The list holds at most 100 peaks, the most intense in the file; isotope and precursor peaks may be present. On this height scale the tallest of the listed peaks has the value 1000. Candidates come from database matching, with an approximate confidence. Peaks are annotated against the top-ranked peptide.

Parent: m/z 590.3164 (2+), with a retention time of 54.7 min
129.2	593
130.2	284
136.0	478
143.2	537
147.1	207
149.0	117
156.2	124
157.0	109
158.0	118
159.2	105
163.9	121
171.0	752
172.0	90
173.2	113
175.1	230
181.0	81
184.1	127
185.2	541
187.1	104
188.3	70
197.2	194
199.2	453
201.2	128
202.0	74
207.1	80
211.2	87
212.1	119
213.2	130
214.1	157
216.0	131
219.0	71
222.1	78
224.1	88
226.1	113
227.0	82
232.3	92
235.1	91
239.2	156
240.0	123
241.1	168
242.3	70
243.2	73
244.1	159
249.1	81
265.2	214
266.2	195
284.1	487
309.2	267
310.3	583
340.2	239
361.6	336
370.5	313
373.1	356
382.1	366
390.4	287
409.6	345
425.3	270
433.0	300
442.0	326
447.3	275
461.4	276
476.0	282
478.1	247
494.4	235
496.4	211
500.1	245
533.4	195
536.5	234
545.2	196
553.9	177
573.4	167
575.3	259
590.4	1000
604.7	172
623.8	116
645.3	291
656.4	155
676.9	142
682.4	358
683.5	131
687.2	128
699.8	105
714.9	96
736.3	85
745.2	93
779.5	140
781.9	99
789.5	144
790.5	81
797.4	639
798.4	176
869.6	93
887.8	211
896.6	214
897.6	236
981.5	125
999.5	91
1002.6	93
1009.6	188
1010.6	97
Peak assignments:
* 147.1 = y1
* 310.3 = y2
* 425.3 = y3
* 682.4 = y6
* 797.4 = y7
* 896.6 = y8
* 1009.6 = y9
* 171.0 = b2
* 129.2 = y1-H2O
* 779.5 = y7-H2O
* 143.2 = a2
* 136.0 = imm Y
* 683.5 = y6 13C
* 798.4 = y7 13C
* 1010.6 = y9 13C
Candidate: VALVDSGIDYK
Posterior probability: 0.99
Alternative assignments: none
Chemical formula: C53H86N12O18
Calculated mass: 1178.6183 Da
Matched intensity: 25%
Bond coverage: 7 of 10
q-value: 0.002

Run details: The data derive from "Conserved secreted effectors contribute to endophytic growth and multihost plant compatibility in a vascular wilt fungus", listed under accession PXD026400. Origin (species): Fusarium oxysporum f. sp. lycopersici 4287. Recorded for this sample: strain: 4287; extract: secreted proteins, 3 kDa cutoff concentrate, in-gel trypsin digest. Digestion was done with trypsin. Mass spectrometer: LTQ Orbitrap Elite. Fragment m/z values are accurate only to about 0.5.